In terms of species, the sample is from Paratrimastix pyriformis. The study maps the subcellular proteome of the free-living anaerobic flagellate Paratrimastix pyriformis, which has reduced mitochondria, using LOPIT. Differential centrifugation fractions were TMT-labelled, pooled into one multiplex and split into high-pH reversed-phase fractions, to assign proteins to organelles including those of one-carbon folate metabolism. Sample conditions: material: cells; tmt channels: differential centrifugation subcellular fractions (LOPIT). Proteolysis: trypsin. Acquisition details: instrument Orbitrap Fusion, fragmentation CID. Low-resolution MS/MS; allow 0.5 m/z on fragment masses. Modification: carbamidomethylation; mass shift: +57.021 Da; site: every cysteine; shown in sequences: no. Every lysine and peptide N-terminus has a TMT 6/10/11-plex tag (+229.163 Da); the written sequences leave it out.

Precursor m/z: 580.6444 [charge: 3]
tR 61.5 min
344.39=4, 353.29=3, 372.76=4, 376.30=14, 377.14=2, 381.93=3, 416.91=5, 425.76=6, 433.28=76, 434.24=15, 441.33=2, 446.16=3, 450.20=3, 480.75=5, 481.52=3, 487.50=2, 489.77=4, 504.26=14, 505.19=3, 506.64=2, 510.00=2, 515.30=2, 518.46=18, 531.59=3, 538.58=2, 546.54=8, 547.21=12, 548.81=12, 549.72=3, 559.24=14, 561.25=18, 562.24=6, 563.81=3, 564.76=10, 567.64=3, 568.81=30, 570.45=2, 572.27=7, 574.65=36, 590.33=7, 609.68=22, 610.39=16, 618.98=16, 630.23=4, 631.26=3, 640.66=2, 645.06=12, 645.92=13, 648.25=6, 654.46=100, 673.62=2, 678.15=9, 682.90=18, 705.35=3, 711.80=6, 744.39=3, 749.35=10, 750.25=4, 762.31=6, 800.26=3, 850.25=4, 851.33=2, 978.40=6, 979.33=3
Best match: M[+15.9949]GMIATQGGSGAGK (80%) / MGM[+15.9949]IATQGGSGAGK (15%)
The fragments leave the site open.
Neutral mass: 1738.911 Da
What each peak is (best match):
376.30  y1
433.28  y2
504.26  y3
561.25  y4
705.35  y6
762.31  y7
749.35  b5
978.40  b7
489.77  b7(2+)
518.46  b8(2+)
546.54  b9(2+)
618.98  b11(2+)
654.46  b12(2+)
609.68  b11-18(2+)
574.65  precursor-18(3+)
505.19  y3 13C
562.24  y4 13C
750.25  b5 13C
979.33  b7 13C